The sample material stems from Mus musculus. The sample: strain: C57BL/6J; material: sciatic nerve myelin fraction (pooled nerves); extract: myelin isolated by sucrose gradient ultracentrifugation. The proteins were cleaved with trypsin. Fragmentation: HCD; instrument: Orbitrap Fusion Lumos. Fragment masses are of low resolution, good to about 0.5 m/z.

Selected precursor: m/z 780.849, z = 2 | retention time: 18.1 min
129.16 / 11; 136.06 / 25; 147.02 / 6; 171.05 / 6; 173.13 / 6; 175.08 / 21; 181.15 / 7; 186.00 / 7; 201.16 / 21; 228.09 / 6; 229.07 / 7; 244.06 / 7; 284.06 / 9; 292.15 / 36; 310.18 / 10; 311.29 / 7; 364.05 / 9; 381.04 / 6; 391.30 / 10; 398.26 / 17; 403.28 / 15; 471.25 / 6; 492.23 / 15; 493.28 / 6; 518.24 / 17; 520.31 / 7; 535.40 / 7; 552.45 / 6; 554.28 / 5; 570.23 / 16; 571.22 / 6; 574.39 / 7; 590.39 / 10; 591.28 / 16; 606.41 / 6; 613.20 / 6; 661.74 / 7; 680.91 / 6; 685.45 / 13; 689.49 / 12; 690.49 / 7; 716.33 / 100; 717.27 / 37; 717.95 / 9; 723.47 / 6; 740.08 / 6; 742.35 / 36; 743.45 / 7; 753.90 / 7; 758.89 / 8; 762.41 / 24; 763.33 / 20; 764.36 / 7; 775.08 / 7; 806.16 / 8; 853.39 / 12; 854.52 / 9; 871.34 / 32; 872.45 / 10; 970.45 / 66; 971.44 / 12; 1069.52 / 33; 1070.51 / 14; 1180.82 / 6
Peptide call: AEYQVVEGDGDGGHK (almost certain)
Molecular formula: C65H97N19O26
Calculated monoisotopic mass: 1559.6852 Da
Intensity explained: 47%
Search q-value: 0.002
Precursor neutral mass: 1559.683 Da
Specificity: one end was not made by the enzyme
Residues the ladder does not order: A1-E2, G10-D11
Fragment assignments: 129.16 -> y1-H2O; 136.06 -> immonium Y; 147.02 -> y1; 173.13 -> a2; 201.16 -> b2; 284.06 -> y2; 364.05 -> b3; 398.26 -> y4; 492.23 -> b4; 493.28 -> b4 iso1; 535.40 -> y11^2+; 570.23 -> y6; 571.22 -> y6 iso1; 574.39 -> b5-NH3; 590.39 -> y12-H2O^2+; 591.28 -> b5; 680.91 -> y13^2+; 685.45 -> y7; 742.35 -> y8; 743.45 -> y8 iso1; 853.39 -> y9-H2O; 871.34 -> y9; 872.45 -> y9 iso1; 970.45 -> y10; 971.44 -> y10 iso1; 1069.52 -> y11; 1070.51 -> y11 iso1